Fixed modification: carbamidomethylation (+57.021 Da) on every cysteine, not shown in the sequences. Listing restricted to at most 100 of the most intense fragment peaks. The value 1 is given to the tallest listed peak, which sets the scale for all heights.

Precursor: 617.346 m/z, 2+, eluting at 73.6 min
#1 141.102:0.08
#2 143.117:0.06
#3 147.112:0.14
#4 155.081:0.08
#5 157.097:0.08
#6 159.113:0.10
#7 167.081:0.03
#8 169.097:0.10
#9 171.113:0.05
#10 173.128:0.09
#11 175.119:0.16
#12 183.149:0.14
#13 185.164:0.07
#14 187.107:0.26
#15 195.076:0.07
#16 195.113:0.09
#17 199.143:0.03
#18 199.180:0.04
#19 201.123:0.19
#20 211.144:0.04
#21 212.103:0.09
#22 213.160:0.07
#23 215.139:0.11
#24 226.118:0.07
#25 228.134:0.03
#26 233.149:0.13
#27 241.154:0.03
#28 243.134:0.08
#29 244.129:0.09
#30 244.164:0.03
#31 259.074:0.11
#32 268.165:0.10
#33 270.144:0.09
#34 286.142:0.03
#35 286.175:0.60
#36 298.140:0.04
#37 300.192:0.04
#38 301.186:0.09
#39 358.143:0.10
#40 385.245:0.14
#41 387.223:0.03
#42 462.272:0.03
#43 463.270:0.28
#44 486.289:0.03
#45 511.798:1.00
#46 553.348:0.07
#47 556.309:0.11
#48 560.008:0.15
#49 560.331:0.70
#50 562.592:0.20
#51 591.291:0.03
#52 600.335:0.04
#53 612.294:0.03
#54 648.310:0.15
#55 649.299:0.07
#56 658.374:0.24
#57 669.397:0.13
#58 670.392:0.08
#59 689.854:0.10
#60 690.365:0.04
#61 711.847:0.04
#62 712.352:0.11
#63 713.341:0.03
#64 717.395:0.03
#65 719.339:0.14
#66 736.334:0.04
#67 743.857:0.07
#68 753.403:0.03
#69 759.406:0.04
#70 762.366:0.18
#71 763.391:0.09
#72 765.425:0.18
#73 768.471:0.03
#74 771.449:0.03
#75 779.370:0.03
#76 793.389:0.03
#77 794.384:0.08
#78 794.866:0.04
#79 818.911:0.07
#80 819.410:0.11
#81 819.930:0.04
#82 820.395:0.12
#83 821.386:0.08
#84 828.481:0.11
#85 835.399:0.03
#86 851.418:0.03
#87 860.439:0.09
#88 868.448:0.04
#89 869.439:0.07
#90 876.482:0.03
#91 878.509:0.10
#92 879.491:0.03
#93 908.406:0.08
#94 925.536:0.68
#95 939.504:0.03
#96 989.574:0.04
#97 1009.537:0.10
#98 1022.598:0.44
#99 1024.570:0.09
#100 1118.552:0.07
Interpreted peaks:
147.112  y1 +K
658.374  y6
771.449  y7 +L
828.481  y8 +G
925.536  y9 +P
463.270  y9++
1022.598  y10 +P
511.798  y10++
560.331  y11++ +P
212.103  b2 +[+43.0058]-AP
268.165  internal-PGL
298.140  internal-PAE
462.272  internal-PPPGL
Assignment: [+43.0058]-APPPGLPAETIK
Probability: 0.99
Competing matches: -
Calculated mass: 1232.6765 Da | Share of listed intensity explained: 35% | Bonds covered: 7 of 11

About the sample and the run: Organism(s): Homo sapiens. Recorded for this sample: strain: NB4; material: cells; medium: RPMI-1640; method: label-free nanoLC-MS/MS, Q Exactive, Top10 HCD. Enzyme used for proteolysis: trypsin. These are HCD spectra.